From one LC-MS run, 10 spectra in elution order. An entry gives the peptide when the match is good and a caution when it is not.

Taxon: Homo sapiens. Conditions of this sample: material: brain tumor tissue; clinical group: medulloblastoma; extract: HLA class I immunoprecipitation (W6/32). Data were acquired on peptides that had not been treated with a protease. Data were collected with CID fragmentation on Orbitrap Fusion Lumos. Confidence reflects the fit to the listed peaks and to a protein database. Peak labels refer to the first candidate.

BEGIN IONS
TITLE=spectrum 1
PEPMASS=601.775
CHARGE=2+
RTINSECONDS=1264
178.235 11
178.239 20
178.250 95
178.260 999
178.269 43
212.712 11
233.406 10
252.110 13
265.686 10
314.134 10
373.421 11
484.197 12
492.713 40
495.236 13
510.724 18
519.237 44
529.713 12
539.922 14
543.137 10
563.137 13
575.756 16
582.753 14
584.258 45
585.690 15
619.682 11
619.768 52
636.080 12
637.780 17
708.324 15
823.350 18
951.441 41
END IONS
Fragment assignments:
ion	m/z
y6	708.32
y7	823.35
y8	951.44
b2	252.11
b4	495.24
b9^2+	519.24
b9-17^2+	510.72
Call: NHKDPESTQF - 90%
Share of listed intensity explained: 10% | Protein match: NHS-like protein 2 (NHSL2, Q5HYW2) | Residues: 625-634 | Taxon: Homo sapiens

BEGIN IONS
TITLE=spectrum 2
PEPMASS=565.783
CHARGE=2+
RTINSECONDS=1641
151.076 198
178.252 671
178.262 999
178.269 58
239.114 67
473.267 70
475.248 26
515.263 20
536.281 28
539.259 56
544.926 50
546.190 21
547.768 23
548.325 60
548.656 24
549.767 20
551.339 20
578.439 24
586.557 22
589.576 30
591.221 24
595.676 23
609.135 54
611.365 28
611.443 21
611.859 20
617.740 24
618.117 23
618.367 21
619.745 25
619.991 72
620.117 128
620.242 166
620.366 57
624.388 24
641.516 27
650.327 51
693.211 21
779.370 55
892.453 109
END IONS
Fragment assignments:
ion	m/z
y4	536.28
y5	650.33
y6	779.37
y7	892.45
y8^2+	515.26
b2	239.11
b8^2+	475.25
Call: THLENPTRY - 90%
Share of listed intensity explained: 10% | Protein match: Transcription factor E3 (TFE3, P19532) | Residues: 181-189 | Taxon: Homo sapiens

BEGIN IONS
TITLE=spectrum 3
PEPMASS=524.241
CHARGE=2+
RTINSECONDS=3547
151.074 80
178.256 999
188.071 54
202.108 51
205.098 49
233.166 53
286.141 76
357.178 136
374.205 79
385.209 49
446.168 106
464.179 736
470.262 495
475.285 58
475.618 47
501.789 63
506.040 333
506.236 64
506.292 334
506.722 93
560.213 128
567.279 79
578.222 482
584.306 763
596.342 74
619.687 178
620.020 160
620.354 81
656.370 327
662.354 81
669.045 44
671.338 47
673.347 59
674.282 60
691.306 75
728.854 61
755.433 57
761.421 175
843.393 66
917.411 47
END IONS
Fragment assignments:
ion	m/z
y1	205.10
y4	464.18
y5	578.22
y6	691.31
b4	357.18
b5	470.26
b6	584.31
b7	671.34
b9	843.39
y4-18	446.17
y5-18	560.21
y6-17	674.28
b6-17	567.28
int VAD	286.14
Call: AVADLNSDGW - 98%
Share of listed intensity explained: 47% | Protein match: Integrin alpha-7 (ITGA7, Q13683) | Residues: 369-378 | Taxon: Homo sapiens

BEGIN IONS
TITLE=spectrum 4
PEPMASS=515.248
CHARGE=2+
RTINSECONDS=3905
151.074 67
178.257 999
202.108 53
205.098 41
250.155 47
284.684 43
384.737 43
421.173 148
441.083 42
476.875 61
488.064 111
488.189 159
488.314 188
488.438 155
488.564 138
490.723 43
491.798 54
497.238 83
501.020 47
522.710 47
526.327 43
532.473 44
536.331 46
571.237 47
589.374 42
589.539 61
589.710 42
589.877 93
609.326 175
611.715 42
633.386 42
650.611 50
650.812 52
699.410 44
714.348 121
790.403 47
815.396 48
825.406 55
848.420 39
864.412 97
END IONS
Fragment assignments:
ion	m/z
y1	205.10
y3	421.17
y6	714.35
b6	609.33
b8	825.41
Call: ESVPPVTDW - 90%
Share of listed intensity explained: 14% | Protein match: Basigin (BSG, P35613) | Residues: 245-253 | Taxon: Homo sapiens

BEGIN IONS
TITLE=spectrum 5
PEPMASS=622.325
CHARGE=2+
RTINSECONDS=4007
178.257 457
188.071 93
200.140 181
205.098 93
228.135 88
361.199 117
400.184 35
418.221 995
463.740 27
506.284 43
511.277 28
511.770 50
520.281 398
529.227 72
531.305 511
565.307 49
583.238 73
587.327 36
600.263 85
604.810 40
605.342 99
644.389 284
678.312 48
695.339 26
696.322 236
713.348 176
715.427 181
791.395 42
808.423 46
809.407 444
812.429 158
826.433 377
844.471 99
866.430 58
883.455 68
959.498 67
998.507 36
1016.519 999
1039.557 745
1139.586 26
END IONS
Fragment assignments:
ion	m/z
y1	205.10
y2	361.20
y3	418.22
y4	531.31
y5	644.39
y6	715.43
y7	844.47
y8	959.50
y9	1016.52
y10^2+	565.31
b2	228.14
b4	400.18
b5	529.23
b6	600.26
b7	713.35
b8	826.43
b9	883.46
b10	1039.56
b10^2+	520.28
y9-18	998.51
b6-17	583.24
b7-18	695.34
b7-17	696.32
b8-18	808.42
b8-17	809.41
b9-17	866.43
b10-18^2+	511.28
b10-17^2+	511.77
a2	200.14
Call: NIGDEALIGRW - 99%
Share of listed intensity explained: 86% | Protein match: Melanoma-associated antigen D4 (MAGED4, Q96JG8) | Residues: 637-647 | Taxon: Homo sapiens

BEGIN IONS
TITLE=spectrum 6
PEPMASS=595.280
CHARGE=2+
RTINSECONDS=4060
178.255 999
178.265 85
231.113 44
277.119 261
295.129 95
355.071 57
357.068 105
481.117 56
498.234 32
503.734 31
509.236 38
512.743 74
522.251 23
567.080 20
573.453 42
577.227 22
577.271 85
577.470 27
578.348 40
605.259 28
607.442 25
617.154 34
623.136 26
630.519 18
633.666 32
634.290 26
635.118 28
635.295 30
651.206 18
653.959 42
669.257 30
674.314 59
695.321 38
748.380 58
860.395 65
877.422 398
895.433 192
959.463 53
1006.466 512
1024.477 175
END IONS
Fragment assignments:
ion	m/z
y2	295.13
y5	674.31
y6	860.40
y7	959.46
b7	895.43
b8	1024.48
b8^2+	512.74
y2-18	277.12
b4-18	498.23
b5-18	635.30
b6-18	748.38
b7-18	877.42
b8-18	1006.47
b8-18^2+	503.73
int HLEE	509.24
Call: ETVWHLEEF - 99%
Share of listed intensity explained: 52% | Protein match: HLA class II histocompatibility antigen, DP alpha 1 chain (HLA-DPA1, P20036) | Residues: 71-79 | Taxon: Homo sapiens

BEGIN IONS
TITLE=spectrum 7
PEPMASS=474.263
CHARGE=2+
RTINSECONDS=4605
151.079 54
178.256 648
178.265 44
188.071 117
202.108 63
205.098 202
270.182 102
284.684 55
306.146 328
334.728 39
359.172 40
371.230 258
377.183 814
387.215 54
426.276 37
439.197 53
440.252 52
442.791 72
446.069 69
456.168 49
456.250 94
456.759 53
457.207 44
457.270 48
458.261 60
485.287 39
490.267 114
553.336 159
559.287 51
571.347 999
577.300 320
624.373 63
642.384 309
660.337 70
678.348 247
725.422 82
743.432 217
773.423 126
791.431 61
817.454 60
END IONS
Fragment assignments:
ion	m/z
y1	205.10
y2	306.15
y3	377.18
y4	490.27
y5	577.30
y6	678.35
y7	791.43
b3	270.18
b4	371.23
b5	458.26
b6	571.35
b7	642.38
b8	743.43
y3-18	359.17
y5-18	559.29
y6-18	660.34
y7-18	773.42
b5-18	440.25
b6-18	553.34
b7-18	624.37
b8-18	725.42
Call: GVITSLATW - 99%
Share of listed intensity explained: 73% | Protein match: C-C chemokine receptor type 4 (CCR4, P51679) | Residues: 154-162 | Taxon: Homo sapiens

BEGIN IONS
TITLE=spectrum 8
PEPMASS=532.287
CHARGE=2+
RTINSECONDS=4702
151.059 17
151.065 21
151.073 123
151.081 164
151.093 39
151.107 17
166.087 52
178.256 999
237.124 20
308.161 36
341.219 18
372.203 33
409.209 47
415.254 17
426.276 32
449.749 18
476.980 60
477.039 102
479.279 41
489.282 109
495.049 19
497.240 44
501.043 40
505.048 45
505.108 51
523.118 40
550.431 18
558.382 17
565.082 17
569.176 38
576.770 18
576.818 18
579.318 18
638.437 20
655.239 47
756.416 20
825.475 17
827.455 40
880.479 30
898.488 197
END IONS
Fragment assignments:
ion	m/z
y1	166.09
y2	237.12
y3	308.16
y6	579.32
b7	756.42
b8	827.46
b9	898.49
b9-18	880.48
Call: EIIETGLAAF - 90%
Share of listed intensity explained: 15% | Protein match: Condensin-2 complex subunit D3 (NCAPD3, P42695) | Residues: 45-54 | Taxon: Homo sapiens

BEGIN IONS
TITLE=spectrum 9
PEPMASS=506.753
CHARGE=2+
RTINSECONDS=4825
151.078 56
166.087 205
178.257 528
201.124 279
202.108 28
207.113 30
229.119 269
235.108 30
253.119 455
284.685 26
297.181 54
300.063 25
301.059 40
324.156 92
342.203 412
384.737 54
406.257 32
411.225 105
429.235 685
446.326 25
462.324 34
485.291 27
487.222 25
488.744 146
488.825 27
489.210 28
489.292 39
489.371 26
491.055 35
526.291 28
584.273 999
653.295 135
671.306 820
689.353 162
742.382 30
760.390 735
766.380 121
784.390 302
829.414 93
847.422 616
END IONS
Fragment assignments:
ion	m/z
y1	166.09
y2	253.12
y3	324.16
y4	487.22
y5	584.27
y6	671.31
y7	784.39
b2	229.12
b3	342.20
b4	429.24
b5	526.29
b6	689.35
b7	760.39
b8	847.42
y2-18	235.11
y6-18	653.30
y7-18	766.38
b4-18	411.23
b7-18	742.38
b8-18	829.41
a2	201.12
Call: DLISPYASF - 99%
Share of listed intensity explained: 84% | Protein match: Arf-GAP with Rho-GAP domain, ANK repeat and PH domain-containing protein 3 (ARAP3, Q8WWN8) | Residues: 271-279 | Taxon: Homo sapiens

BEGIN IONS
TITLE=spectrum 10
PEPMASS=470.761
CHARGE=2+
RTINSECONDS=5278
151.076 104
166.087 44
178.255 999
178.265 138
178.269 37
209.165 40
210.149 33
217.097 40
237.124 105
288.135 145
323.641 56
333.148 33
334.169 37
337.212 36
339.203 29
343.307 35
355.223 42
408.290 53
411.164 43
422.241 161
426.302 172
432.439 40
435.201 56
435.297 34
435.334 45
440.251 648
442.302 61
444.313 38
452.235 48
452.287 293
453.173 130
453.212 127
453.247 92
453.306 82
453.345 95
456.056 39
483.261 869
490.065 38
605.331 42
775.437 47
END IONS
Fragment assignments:
ion	m/z
y1	166.09
y4	483.26
b6	605.33
b8	775.44
b5-18	440.25
Call: ATVSVFLGF - 60%; SGLLSFVAF - 10%
The fragments do not clearly separate these candidates.